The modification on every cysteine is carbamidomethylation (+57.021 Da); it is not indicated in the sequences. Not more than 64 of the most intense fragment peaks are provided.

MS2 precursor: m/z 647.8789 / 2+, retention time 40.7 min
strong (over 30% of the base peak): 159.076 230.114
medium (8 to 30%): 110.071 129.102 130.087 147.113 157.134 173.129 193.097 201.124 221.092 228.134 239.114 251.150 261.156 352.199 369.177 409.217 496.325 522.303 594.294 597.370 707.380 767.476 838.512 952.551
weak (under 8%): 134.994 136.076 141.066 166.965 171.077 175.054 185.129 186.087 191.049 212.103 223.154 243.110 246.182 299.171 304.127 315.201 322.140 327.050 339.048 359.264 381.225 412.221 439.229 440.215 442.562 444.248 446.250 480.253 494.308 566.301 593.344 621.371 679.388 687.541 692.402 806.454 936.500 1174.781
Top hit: TGALNAGITHLVK
Est. probability: 99%
Precursor error: +2.1 ppm; Bonds covered: 10 of 12; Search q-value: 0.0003; Precursor neutral mass: 1293.743 Da; Order taken from the database: T1-G2, G7-I8
Peak annotations:
m/z 110.071: H immonium
m/z 129.102: y(1)-18
m/z 130.087: y(1)-17
m/z 141.066: b(2)-18
m/z 147.113: y(1)
m/z 157.134: int. AL-28
m/z 159.076: b(2)
m/z 185.129: int. AL
m/z 186.087: int. NA
m/z 212.103: b(3)-18
m/z 223.154: int. HL-28
m/z 228.134: int. LN
m/z 230.114: b(3)
m/z 239.114: int. TH
m/z 243.110: int. NAG
m/z 246.182: y(2)
m/z 251.150: int. HL
m/z 299.171: int. ALN
m/z 352.199: int. ITH
m/z 359.264: y(3)
m/z 409.217: int. GITH
m/z 439.229: b(5)-18
m/z 440.215: b(5)-17
m/z 496.325: y(4)
m/z 566.301: b(12)-17^2+
m/z 597.370: y(5)
m/z 767.476: y(7)
m/z 838.512: y(8)
m/z 936.500: b(10)
m/z 952.551: y(9)

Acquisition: The sample: material: cell pellet. Peptides were produced with trypsin as the protease. Spectrometer: Q Exactive.